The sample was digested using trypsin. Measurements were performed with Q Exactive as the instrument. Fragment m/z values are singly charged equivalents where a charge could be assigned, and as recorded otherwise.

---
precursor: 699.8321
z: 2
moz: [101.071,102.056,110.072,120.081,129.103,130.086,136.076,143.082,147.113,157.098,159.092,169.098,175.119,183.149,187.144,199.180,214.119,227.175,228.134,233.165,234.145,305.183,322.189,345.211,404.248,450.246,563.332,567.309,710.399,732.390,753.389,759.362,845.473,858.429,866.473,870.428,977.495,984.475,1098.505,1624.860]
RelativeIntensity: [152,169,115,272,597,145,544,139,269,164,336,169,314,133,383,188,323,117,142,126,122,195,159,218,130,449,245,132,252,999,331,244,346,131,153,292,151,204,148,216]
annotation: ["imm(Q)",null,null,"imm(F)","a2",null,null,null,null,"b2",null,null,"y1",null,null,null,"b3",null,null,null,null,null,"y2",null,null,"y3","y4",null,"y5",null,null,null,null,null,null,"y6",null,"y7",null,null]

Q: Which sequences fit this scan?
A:
#1 GVGSNNC[+57.0215]FIQFR: 99%

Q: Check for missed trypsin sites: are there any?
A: None were missed.

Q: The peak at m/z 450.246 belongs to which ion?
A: m/z 450.246 is identified as y3, representing the last 3 residues (QFR), charge 1+.